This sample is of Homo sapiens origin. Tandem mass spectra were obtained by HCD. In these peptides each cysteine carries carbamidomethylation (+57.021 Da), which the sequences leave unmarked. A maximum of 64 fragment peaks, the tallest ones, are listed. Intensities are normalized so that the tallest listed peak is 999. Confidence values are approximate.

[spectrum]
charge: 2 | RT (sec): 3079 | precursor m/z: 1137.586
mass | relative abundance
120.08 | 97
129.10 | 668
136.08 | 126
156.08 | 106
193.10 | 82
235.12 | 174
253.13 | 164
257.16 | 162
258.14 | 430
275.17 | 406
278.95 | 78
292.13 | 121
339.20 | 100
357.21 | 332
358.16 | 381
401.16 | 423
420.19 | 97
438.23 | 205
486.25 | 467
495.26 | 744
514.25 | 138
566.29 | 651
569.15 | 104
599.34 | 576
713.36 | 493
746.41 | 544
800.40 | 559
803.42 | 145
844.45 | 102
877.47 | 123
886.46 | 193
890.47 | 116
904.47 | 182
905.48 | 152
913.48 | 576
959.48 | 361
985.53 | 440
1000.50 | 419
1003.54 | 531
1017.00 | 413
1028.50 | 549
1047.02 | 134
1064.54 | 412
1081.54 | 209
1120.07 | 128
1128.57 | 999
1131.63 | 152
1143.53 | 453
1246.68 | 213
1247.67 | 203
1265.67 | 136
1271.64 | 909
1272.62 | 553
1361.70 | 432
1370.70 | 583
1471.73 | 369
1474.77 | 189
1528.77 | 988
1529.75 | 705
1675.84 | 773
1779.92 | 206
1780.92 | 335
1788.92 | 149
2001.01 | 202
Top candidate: IKDELFGTVKDDLSFAGYQK, 98%
Elemental formula: C104H160N24O33
Explained intensity: 82%
Cleavages seen: 18 of 19
Protein match: Twinfilin-2 (TWF2, Q6IBS0)
Position in protein: 117-136
Organism: Homo sapiens
Measured neutral mass: 2273.157 Da
Fragment assignments:
precursor-18^2: 1128.57
y14: 1528.77
y11: 1271.64
y15: 1675.84
y4: 495.26
y1-18: 129.10
y5: 566.29
y12: 1370.70
y8: 913.48
b5: 599.34
y7: 800.40
y9: 1028.50
b6: 746.41
b9: 1003.54
y6: 713.36
b4: 486.25
y10: 1143.53
b9-18: 985.53
b12: 1361.70
y2-17: 258.14
b18^2: 1000.50
y18^2: 1017.00
b19^2: 1064.54
y2: 275.17
int DEL: 358.16
y13: 1471.73
y17^2: 959.48
b16 iso1: 1780.92
b3: 357.21
b11: 1246.68
b16: 1779.92
y3: 438.23
b8-18: 886.46
b13: 1474.77
b8: 904.47
y2-18: 257.16
b10: 1131.63
y16: 1788.92
b7: 803.42
Y immonium: 136.08
int YQ: 292.13
b16^2: 890.47
b3-18: 339.20
F immonium: 120.08
int AGYQ: 420.19